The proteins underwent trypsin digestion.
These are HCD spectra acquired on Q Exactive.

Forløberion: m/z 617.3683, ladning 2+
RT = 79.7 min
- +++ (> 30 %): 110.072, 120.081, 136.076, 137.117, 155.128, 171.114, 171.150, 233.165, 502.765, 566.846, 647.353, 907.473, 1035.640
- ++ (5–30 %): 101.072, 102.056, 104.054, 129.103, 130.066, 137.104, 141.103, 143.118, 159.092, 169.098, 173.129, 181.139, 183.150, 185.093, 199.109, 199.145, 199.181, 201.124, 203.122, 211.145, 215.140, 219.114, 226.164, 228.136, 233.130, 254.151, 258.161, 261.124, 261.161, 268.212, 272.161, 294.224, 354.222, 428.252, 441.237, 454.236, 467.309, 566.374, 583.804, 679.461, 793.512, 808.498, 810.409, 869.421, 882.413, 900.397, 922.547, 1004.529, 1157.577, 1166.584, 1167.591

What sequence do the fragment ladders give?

Precursor record: m/z 617.3683 | charge 2+ | neutral mass 1232.722 Da.

y series from the C-terminal end, starting value H2O + H+ (19.018):
y1 155.128: +136.110 = K(+8.01)
y2 226.164: +71.036 = A
y3 354.222: +128.058 = Q
y4 467.309: +113.087 = L/I
y5 566.374: +99.065 = V
y6 679.461: +113.087 = L/I
y7 793.512: +114.051 = N
y8 922.547: +129.035 = E
y9 1035.640: +113.093 = L/I
Delta (MH+ - last y): 198.09 = maybe P + T; order not shown

b series (read from the N-terminus; start 1.007, a proton):
b2 199.109: +198.102 = maybe P + T; order not shown
b4 441.237: +242.128 = maybe E + L/I, or K + N; order not shown

Together the steps give <gap 198.102>LENLVLQAK[+8.0142], with each open stretch written as its mass. Each L may be isoleucine.

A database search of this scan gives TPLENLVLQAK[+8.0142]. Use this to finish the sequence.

198.102 Da is TP, whose residues add up to 198.100.
Whole peptide: calculated 1232.722 Da, measured 1232.722.

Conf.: almost certain
Interpreted peaks: 155.13 is y1+ | 226.16 is y2+ | 354.22 is y3+ | 467.31 is y4+ | 566.37 is y5+ | 679.46 is y6+ | 793.51 is y7+ | 922.55 is y8+ | 1035.64 is y9+ | 566.85 is y10++ | 199.11 is b2+ | 441.24 is b4+ | 137.12 is y1-H2O+ | 171.11 is a2+ | 101.07 is imm. Q | 102.06 is imm. E